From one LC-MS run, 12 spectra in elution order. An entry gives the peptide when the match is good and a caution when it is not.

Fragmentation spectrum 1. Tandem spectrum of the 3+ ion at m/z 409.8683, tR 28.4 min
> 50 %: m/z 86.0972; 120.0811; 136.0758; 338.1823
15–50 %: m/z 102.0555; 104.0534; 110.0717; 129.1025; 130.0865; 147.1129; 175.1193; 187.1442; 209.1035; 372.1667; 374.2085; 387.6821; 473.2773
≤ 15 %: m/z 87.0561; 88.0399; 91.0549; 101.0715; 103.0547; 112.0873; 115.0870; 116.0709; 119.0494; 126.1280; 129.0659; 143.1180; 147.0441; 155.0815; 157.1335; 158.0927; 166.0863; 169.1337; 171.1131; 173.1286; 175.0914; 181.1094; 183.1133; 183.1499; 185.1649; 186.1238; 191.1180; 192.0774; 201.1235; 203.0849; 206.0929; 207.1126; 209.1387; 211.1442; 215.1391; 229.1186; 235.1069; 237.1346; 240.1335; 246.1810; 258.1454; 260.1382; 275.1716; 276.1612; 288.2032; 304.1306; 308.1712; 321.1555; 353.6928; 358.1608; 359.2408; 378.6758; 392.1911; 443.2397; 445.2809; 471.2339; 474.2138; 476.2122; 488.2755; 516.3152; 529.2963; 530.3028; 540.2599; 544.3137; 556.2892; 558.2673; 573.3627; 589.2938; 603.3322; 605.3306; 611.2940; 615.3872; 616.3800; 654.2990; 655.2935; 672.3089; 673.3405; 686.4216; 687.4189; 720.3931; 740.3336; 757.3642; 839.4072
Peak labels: 175.1193 y1, 338.1823 y2, 556.2892 y4, 757.3642 y6, 235.1069 b2, 372.1667 b3, 471.2339 b4, 558.2673 b5, 672.3089 b6, 158.0927 y1-NH3, 321.1555 y2-NH3, 392.1911 y3-NH3, 740.3336 y6-NH3, 839.4072 y7-NH3, 540.2599 b5-H2O, 654.2990 b6-H2O, 207.1126 a2, 443.2397 a4, 181.1094 internal AH-CO, 209.1035 internal AH, 209.1387 internal HV-CO, 237.1346 internal HV, 308.1712 internal AHV, 87.0561 imm. N, 110.0717 imm. H, 112.0873 imm. R-NH3, 120.0811 imm. F, 136.0758 imm. Y
Proposed sequence: YAHVSNFAYR (0.99)

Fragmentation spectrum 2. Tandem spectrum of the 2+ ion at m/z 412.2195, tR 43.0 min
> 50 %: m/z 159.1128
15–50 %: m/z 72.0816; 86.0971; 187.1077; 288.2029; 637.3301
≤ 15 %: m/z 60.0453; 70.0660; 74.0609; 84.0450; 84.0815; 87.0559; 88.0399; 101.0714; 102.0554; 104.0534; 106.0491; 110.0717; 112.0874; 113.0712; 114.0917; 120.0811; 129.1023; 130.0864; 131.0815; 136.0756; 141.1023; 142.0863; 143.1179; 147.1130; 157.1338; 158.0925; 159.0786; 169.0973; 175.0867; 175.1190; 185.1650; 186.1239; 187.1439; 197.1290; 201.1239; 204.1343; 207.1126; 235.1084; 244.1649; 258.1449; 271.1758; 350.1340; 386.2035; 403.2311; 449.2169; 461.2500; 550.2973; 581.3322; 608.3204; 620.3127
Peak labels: 175.1190 y1, 288.2029 y2, 403.2311 y3, 550.2973 y4, 637.3301 y5, 187.1077 b2, 158.0925 y1-NH3, 271.1758 y2-NH3, 386.2035 y3-NH3, 169.0973 b2-H2O, 60.0453 a1, 159.1128 a2, 207.1126 internal SF-CO, 235.1084 internal SF, 350.1340 internal SFD, 72.0816 imm. V, 86.0971 imm. L/I, 88.0399 imm. D, 112.0874 imm. R-NH3, 120.0811 imm. F
Proposed sequence: SVSFDLR (0.99)

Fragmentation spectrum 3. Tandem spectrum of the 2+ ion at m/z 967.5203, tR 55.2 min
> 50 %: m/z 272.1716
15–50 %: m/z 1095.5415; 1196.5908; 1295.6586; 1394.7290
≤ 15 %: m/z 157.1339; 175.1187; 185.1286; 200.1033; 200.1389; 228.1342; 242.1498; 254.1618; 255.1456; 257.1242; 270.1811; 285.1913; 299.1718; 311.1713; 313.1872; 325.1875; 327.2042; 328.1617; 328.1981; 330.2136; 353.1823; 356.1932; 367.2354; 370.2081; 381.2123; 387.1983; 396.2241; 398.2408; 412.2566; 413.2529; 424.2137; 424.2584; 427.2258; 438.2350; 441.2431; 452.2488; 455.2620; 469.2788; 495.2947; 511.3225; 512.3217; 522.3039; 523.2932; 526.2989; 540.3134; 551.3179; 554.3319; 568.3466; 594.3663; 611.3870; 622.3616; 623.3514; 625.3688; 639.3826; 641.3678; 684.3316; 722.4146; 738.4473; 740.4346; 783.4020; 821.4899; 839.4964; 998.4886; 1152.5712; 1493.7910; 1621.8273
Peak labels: 175.1187 y1, 272.1716 y2, 387.1983 y3, 684.3316 y6, 783.4020 y7, 998.4886 y9, 1095.5415 y10, 1196.5908 y11, 1295.6586 y12, 1394.7290 y13, 1493.7910 y14, 185.1286 b2, 242.1498 b3, 313.1872 b4, 441.2431 b5, 540.3134 b6, 639.3826 b7, 738.4473 b8, 839.4964 b9, 254.1618 y2-H2O, 255.1456 y2-NH3, 522.3039 b6-H2O, 622.3616 b7-NH3, 821.4899 b9-H2O, 157.1339 a2, 285.1913 a4, 413.2529 a5, 512.3217 a6, 611.3870 a7, 200.1033 internal AQ, 200.1389 internal QV-CO, 228.1342 internal QV, 257.1242 internal GAQ, 299.1718 internal AQV, 311.1713 internal NVP, 327.2042 internal QVV, 356.1932 internal GAQV, 370.2081 internal LGAQ, 398.2408 internal AQVV
Proposed sequence: ALGAQVVVTPTNVPAEDPR (0.99)

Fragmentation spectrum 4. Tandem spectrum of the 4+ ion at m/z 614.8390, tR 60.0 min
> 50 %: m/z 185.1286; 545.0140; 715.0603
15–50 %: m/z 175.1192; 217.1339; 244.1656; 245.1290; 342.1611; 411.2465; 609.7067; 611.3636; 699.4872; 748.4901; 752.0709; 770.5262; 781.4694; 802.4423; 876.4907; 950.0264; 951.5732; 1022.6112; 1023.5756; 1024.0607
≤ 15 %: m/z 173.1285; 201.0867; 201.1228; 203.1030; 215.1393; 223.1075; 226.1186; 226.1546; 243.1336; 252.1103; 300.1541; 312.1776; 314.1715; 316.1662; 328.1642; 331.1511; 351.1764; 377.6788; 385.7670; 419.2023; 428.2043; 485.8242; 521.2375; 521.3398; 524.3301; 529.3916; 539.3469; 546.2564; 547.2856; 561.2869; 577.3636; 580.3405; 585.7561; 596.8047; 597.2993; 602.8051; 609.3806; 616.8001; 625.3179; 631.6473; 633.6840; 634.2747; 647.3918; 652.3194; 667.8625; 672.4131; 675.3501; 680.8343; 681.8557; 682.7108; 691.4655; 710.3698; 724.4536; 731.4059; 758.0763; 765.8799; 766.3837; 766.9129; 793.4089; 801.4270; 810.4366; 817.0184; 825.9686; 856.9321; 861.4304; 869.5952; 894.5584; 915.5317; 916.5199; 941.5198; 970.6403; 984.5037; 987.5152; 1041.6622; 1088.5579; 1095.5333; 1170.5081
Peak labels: 175.1192 y1, 312.1776 y2, 411.2465 y3, 524.3301 y4, 611.3636 y5, 724.4536 y6, 781.4694 y7, 894.5584 y8, 951.5732 y9, 1022.6112 y10, 580.3405 y11++, 825.9686 y15++, 876.4907 y16++, 950.0264 y17++, 633.6840 y17+++, 715.0603 y19+++, 758.0763 y20+++, 185.1286 b2, 314.1715 b3, 941.5198 y17-NH3++, 521.2375 internal EPFF
Proposed sequence: ALEPFFTTRPHHAGLGLSIVHR (0.99)
Probably mixed in: NPHNVLKATVAGLKLLR [z=3] - 699.4872 y6, 770.5262 y7, 869.5952 y8, 970.6403 y9

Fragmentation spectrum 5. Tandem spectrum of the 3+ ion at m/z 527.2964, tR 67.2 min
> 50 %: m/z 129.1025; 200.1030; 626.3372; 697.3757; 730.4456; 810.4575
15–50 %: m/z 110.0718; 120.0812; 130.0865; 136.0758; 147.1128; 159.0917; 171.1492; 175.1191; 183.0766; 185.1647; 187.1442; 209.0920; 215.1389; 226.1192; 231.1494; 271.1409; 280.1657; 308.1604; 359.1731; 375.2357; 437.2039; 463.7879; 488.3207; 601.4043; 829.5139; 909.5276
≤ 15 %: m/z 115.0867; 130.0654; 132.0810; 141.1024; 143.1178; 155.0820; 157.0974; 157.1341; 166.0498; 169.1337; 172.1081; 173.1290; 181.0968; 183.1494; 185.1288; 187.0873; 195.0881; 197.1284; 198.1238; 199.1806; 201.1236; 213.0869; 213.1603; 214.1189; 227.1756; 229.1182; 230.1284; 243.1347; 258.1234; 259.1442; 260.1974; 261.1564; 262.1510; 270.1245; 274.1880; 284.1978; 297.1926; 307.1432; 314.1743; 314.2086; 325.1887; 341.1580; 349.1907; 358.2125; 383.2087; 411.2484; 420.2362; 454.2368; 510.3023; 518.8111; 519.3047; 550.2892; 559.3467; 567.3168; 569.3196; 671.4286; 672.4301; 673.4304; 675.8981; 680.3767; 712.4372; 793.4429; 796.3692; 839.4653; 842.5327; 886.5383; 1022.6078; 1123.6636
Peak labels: 175.1191 y1, 274.1880 y2, 411.2484 y3, 569.3196 y5, 626.3372 y6, 697.3757 y7, 349.1907 y7++, 810.4575 y8, 909.5276 y9, 1022.6078 y10, 1123.6636 y11, 200.1030 b2, 271.1409 b3, 183.0766 b2-NH3, 172.1081 a2, 284.1978 internal VLA, 314.2086 internal TLV, 359.1731 internal AWT, 110.0718 imm. H, 159.0917 imm. W
Proposed sequence: AQAWTLVLAGGTHVR (0.99)

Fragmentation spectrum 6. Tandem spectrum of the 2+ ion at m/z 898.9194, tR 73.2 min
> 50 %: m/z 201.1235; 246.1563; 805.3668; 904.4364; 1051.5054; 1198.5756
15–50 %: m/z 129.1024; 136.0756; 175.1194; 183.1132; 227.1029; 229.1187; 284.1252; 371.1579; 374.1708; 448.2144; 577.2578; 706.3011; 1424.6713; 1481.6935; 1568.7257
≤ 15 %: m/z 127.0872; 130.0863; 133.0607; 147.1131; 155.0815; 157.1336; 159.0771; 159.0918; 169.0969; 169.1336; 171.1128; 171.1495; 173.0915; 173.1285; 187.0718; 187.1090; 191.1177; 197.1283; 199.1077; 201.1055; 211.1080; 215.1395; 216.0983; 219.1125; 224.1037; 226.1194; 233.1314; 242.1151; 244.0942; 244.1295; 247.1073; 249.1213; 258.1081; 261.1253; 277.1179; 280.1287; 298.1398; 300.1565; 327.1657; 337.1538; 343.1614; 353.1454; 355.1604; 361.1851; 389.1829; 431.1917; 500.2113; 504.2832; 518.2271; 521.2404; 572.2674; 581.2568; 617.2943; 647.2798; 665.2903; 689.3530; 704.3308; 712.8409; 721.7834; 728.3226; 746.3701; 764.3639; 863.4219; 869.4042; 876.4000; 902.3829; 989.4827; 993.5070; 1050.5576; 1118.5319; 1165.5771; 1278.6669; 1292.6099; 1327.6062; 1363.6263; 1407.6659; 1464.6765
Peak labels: 175.1194 y1, 246.1563 y2, 361.1851 y3, 448.2144 y4, 577.2578 y5, 706.3011 y6, 805.3668 y7, 904.4364 y8, 1051.5054 y9, 1198.5756 y10, 1327.6062 y11, 1424.6713 y12, 712.8409 y12++, 1481.6935 y13, 1568.7257 y14, 229.1187 b2, 431.1917 y4-NH3, 704.3308 y12-NH3++, 1464.6765 y13-NH3, 211.1080 b2-H2O, 298.1398 b3-H2O, 355.1604 b4-H2O, 581.2568 b6-H2O, 728.3226 b7-H2O, 201.1235 a2, 127.0872 internal GP-CO, 155.0815 internal GP, 159.0771 internal DA-CO, 169.0969 internal VS-H2O, 187.0718 internal DA, 187.1090 internal VS, 199.1077 internal PE-CO, 224.1037 internal SGP-H2O, 226.1194 internal VSG-H2O, 227.1029 internal PE, 242.1151 internal SGP, 244.1295 internal VSG, 249.1213 internal EF-CO, 277.1179 internal EF, 284.1252 internal GPE, 371.1579 internal SGPE, 374.1708 internal PEF, 521.2404 internal PEFF
Proposed sequence: EVSGPEFFVVEESDAR (0.99)

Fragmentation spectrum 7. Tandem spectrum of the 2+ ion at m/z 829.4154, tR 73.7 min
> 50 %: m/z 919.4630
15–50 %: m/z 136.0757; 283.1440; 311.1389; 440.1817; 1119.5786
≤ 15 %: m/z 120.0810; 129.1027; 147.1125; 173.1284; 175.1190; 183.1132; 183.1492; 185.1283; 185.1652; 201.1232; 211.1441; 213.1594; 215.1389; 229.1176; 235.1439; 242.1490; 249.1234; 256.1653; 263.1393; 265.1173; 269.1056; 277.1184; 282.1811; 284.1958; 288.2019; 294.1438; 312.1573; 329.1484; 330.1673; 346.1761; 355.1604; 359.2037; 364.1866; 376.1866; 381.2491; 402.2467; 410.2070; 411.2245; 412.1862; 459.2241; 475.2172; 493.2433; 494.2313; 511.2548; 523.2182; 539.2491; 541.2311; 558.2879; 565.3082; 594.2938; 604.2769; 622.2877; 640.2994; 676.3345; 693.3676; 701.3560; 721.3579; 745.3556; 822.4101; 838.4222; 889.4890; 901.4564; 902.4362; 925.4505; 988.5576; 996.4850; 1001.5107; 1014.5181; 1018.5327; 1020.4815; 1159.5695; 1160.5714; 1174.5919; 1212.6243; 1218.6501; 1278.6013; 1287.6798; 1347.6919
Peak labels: 175.1190 y1, 288.2019 y2, 402.2467 y3, 565.3082 y4, 693.3676 y6, 822.4101 y7, 919.4630 y8, 1018.5327 y9, 1119.5786 y10, 1218.6501 y11, 1347.6919 y12, 311.1389 b2, 440.1817 b3, 539.2491 b4, 640.2994 b5, 676.3345 y6-NH3, 901.4564 y8-H2O, 902.4362 y8-NH3, 1001.5107 y9-NH3, 622.2877 b5-H2O, 721.3579 b6-H2O, 283.1440 a2, 412.1862 a3, 511.2548 a4, 173.1284 internal VT-CO, 183.1132 internal VT-H2O, 201.1232 internal VT, 229.1176 internal EV, 249.1234 internal FE-CO, 277.1184 internal FE, 312.1573 internal EVT-H2O, 330.1673 internal EVT, 355.1604 internal PEGA, 376.1866 internal FEV, 120.0810 imm. F, 136.0757 imm. Y
Proposed sequence: YFEVTVPEGAYNLR (0.99)

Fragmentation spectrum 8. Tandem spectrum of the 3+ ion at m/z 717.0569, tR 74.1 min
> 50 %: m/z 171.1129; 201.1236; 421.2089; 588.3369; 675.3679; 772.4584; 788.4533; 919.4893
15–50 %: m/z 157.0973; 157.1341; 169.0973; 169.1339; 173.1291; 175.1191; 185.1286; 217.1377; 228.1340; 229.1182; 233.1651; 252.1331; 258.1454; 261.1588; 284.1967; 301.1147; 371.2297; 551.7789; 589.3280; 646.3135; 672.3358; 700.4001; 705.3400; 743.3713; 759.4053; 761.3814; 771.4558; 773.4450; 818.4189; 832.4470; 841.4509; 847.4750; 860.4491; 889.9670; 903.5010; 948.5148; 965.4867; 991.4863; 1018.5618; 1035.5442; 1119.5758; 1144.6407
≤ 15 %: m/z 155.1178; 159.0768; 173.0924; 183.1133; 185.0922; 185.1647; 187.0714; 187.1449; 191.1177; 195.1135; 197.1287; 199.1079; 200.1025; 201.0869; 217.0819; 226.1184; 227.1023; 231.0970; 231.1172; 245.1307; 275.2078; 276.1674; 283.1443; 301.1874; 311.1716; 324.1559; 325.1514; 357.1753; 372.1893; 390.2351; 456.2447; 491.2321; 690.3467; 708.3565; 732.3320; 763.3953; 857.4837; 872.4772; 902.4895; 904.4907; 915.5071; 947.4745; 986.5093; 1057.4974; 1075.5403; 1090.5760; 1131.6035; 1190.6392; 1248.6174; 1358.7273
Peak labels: 390.2351 y4, 588.3369 y6, 675.3679 y7, 788.4533 y8, 919.4893 y9, 1018.5618 y10, 1190.6392 y12, 1358.7273 y14, 841.4509 y17++, 889.9670 y18++, 171.1129 b2, 284.1967 b3, 371.2297 b4, 1131.6035 b12, 832.4470 y17-H2O++, 324.1559 internal PPE, 421.2089 internal PPPE
Proposed sequence: AVLSPPPEPATAVMISPTGSVK (0.99)

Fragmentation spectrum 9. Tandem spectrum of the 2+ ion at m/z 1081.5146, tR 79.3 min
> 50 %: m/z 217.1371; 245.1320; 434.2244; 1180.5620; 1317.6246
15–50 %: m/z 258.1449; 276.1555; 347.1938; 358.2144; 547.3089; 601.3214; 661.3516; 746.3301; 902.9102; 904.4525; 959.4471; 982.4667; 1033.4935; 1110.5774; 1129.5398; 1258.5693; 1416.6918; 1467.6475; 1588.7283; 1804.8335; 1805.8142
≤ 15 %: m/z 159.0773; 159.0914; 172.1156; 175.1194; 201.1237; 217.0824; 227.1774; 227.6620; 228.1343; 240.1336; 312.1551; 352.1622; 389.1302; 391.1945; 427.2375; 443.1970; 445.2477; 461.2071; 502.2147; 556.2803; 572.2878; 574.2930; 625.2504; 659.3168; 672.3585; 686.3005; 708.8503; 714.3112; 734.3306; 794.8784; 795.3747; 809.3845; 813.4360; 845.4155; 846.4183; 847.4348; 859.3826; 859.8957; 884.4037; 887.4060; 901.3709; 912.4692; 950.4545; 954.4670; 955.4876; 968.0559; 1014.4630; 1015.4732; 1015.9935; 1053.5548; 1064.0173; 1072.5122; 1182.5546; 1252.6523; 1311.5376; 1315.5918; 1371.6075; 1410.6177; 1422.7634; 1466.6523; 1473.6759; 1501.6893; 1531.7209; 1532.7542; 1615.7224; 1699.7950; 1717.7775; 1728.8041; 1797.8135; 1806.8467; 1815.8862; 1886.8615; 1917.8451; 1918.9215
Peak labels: 276.1555 y2, 347.1938 y3, 434.2244 y4, 547.3089 y5, 661.3516 y6, 847.4348 y7, 904.4525 y8, 1033.4935 y9, 1180.5620 y10, 1317.6246 y11, 659.3168 y11++, 1416.6918 y12, 708.8503 y12++, 1531.7209 y13, 1588.7283 y14, 794.8784 y14++, 1717.7775 y15, 859.3826 y15++, 1804.8335 y16, 902.9102 y16++, 959.4471 y17++, 1015.9935 y18++, 245.1320 b2, 358.2144 b3, 445.2477 b4, 574.2930 b5, 746.3301 b7, 845.4155 b8, 982.4667 b9, 1129.5398 b10, 1258.5693 b11, 1315.5918 b12, 1501.6893 b13, 1615.7224 b14, 1728.8041 b15, 1886.8615 b17, 258.1449 y2-H2O, 1015.4732 y9-H2O, 1699.7950 y15-H2O, 950.4545 y17-H2O++, 427.2375 b4-H2O, 556.2803 b5-H2O, 1797.8135 b16-H2O, 217.1371 a2, 954.4670 a9, 1473.6759 a13, 1072.5122 p-H2O++, 159.0773 internal SA, 201.1237 internal LS, 217.0824 internal SE, 227.1774 internal LL, 228.1343 internal NL, 352.1622 internal DVH, 389.1302 internal SEGD, 159.0914 imm. W
Proposed sequence: MLLSEGDVHFEGWNLSAEK (0.99)

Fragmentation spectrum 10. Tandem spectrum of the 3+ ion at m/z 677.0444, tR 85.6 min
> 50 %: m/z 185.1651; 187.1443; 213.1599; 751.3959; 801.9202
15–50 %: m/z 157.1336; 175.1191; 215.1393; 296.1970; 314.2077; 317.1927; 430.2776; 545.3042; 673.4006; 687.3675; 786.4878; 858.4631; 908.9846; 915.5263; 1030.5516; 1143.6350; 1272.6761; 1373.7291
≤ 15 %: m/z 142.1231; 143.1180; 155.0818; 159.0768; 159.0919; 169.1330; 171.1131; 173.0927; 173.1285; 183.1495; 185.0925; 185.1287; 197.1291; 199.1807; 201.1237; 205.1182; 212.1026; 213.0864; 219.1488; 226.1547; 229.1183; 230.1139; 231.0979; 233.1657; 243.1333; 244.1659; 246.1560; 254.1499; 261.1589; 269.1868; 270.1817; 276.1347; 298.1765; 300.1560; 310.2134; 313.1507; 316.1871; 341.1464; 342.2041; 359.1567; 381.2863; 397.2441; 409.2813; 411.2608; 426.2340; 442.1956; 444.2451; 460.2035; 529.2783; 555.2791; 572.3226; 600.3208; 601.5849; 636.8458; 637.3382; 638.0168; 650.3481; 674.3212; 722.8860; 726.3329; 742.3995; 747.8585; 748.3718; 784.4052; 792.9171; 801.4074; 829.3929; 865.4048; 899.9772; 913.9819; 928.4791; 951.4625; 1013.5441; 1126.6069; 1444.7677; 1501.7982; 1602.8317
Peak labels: 175.1191 y1, 246.1560 y2, 317.1927 y3, 430.2776 y4, 545.3042 y5, 673.4006 y6, 786.4878 y7, 915.5263 y8, 1030.5516 y9, 1143.6350 y10, 572.3226 y10++, 1272.6761 y11, 636.8458 y11++, 1373.7291 y12, 687.3675 y12++, 1444.7677 y13, 722.8860 y13++, 1501.7982 y14, 751.3959 y14++, 1602.8317 y15, 801.9202 y15++, 858.4631 y16++, 908.9846 y17++, 213.1599 b2, 314.2077 b3, 1126.6069 y10-NH3, 792.9171 y15-H2O++, 899.9772 y17-H2O++, 296.1970 b3-H2O, 409.2813 b4-H2O, 185.1651 a2, 155.0818 internal AT-H2O, 157.1336 internal IA-CO, 159.0768 internal TG, 173.0927 internal AT, 185.1287 internal IA, 187.1443 internal LT-CO, 197.1291 internal LT-H2O, 201.1237 internal LD-CO, 212.1026 internal TGA-H2O, 213.0864 internal TE-H2O, 215.1393 internal LT, 229.1183 internal LD, 230.1139 internal TGA, 231.0979 internal TE, 243.1333 internal EL, 298.1765 internal TLT-H2O, 300.1560 internal DIA, 316.1871 internal TLT, 359.1567 internal GATE
Proposed sequence: VLTLTGATELDELKDIAAR (0.65); or VLTLTGATEIDELKDIAAR (0.30)

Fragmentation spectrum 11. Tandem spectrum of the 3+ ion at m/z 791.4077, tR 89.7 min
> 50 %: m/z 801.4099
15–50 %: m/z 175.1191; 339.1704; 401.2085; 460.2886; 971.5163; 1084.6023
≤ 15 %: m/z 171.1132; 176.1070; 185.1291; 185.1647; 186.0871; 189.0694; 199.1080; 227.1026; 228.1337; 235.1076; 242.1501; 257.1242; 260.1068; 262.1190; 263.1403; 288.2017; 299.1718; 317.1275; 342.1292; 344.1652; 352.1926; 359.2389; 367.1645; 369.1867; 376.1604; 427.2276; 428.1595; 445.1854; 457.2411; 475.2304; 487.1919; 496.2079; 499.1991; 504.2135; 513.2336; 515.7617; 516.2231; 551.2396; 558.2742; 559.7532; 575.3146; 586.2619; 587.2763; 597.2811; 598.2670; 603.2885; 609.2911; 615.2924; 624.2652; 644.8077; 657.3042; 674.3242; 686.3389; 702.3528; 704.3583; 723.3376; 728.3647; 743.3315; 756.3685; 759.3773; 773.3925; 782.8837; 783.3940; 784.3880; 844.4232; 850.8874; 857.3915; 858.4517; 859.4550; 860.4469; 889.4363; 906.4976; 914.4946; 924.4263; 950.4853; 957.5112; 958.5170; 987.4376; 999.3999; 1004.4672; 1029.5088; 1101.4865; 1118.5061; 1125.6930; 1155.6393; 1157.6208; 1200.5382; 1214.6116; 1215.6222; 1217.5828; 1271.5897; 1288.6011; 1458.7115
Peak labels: 175.1191 y1, 288.2017 y2, 359.2389 y3, 460.2886 y4, 575.3146 y5, 704.3583 y6, 801.4099 y7, 401.2085 y7++, 914.4946 y8, 971.5163 y9, 1084.6023 y10, 1155.6393 y11, 189.0694 b2, 260.1068 b3, 317.1275 b4, 445.1854 b5, 516.2231 b6, 615.2924 b7, 857.3915 b9, 1004.4672 b10, 1118.5061 b11, 1217.5828 b12, 1288.6011 b13, 1458.7115 b15, 344.1652 y6-NH3++, 783.3940 y7-H2O, 784.3880 y7-NH3, 428.1595 b5-NH3, 499.1991 b6-NH3, 597.2811 b7-H2O, 598.2670 b7-NH3, 987.4376 b10-NH3, 1101.4865 b11-NH3, 1200.5382 b12-NH3, 1271.5897 b13-NH3, 171.1132 internal AV, 185.1291 internal AL, 186.0871 internal GQ, 199.1080 internal PE-CO, 227.1026 internal PE, 228.1337 internal VQ, 242.1501 internal ALG, 257.1242 internal AGQ, 262.1190 internal NF, 299.1718 internal QAV, 342.1292 internal PED, 376.1604 internal NFN, 427.2276 internal QAVQ, 475.2304 internal NFNV
Proposed sequence: GMAGQAVQNFNVALGLPEDTALR (0.99)

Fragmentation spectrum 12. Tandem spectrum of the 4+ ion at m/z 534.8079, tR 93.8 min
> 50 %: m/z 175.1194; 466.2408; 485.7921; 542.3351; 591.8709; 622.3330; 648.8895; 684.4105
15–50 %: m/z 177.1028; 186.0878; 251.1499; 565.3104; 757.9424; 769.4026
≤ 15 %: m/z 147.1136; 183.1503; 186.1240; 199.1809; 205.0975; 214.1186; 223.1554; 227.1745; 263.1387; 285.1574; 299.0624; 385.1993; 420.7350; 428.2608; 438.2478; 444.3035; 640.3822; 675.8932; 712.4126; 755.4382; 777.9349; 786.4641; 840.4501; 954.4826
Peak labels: 175.1194 y1, 444.3035 y3, 485.7921 y8++, 542.3351 y9++, 591.8709 y10++, 648.8895 y11++, 684.4105 y12++, 757.9424 y13++, 786.4641 y14++, 251.1499 b2, 466.2408 b5, 565.3104 b6, 622.3330 b7, 769.4026 b8, 385.1993 b8++, 840.4501 b9, 954.4826 b10, 712.4126 y6-NH3, 420.7350 y7-NH3++, 640.3822 y11-NH3++, 675.8932 y12-NH3++, 777.9349 y14-NH3++, 223.1554 a2, 438.2478 a5, 177.1028 internal GF-CO, 186.0878 internal AN, 186.1240 internal NV-CO, 199.1809 internal II-CO, 205.0975 internal GF, 214.1186 internal NV, 227.1745 internal II, 285.1574 internal ANV
Proposed sequence: HLSAGVGFANVIIQGLDLRR (0.99)

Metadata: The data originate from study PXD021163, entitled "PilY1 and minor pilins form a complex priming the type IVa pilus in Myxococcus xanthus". Derived from Myxococcus xanthus DK 1622. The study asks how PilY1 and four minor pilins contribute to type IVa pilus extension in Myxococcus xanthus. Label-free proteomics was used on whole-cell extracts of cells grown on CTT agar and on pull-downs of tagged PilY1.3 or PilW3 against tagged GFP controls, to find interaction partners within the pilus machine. Recorded for this sample: strain: DK1622 derivative. The protease used was trypsin. Measurements were performed with Q Exactive as the instrument.